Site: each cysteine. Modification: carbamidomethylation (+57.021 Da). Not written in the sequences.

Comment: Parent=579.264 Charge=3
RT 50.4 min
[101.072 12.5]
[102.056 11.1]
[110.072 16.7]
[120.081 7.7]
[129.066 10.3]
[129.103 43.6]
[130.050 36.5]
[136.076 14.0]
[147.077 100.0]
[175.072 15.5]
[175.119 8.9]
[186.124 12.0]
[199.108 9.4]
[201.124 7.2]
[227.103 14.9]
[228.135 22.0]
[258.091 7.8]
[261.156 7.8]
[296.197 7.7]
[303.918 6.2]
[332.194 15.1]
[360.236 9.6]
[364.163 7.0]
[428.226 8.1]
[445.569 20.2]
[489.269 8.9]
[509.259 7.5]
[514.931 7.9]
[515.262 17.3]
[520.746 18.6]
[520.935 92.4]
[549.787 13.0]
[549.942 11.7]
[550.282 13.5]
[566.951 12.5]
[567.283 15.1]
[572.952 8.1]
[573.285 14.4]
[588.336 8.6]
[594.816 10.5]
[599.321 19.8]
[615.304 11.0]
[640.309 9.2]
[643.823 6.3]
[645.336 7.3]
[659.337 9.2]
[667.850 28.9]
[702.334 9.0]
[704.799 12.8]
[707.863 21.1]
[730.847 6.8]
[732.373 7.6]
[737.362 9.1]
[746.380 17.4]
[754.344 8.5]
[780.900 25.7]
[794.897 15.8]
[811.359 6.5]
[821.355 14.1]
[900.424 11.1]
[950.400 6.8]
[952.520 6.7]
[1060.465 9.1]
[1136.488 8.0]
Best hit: EEGFQVGTEDDREPK
Confidence: about even
Could also be: none
Peak identities:
101.072,imm Q
102.056,a1
120.081,imm F
129.103,y1-H2O
573.285,y10++
702.334,y12-NH3++
730.847,y13-NH3++

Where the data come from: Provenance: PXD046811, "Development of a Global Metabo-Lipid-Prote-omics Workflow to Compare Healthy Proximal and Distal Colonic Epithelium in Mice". Organism(s): Mus musculus. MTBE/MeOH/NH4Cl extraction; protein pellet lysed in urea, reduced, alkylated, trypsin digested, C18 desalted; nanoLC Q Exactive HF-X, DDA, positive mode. Sample conditions: genotype: wild type; health: healthy. Protein digestion was performed with trypsin. MS2 spectra: HCD, acquired on Q Exactive HF-X.